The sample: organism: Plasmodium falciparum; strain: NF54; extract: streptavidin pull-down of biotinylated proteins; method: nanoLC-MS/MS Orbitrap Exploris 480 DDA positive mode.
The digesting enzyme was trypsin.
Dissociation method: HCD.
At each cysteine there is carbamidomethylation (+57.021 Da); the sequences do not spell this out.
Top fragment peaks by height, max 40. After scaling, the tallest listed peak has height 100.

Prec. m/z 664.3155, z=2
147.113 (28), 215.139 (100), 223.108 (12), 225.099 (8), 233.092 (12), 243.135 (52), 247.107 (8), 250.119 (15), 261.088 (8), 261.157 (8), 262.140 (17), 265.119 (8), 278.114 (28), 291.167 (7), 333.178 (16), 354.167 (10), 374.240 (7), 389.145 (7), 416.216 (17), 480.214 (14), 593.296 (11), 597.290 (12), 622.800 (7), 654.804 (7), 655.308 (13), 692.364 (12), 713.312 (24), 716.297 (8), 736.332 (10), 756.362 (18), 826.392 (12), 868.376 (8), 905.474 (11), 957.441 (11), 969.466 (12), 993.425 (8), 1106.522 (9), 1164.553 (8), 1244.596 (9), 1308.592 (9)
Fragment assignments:
y1 +K 147.113
y3 +SG 291.167
y7 713.312
y8 +I 826.392
y9 +M 957.441
b3-17 354.167
precursor-18^2+ 655.308
Assignment: QEIMIGYSDSGK
P(correct): 0.90
Runners-up: none close
Modifications: none; Calculated monoisotopic mass: 1326.6126 Da; Precursor mass error: +2.9 ppm; Intensity explained: 18%; Observed mass: 1326.616 Da
Apparently also in the isolation window: LEYNYNSHNVYIM[Oxidation]ADK (3+, m/z 663.97): b2 243.135, y2 262.140, y3 333.178, y4 480.214, y5 593.296, y6 756.362, y8 969.466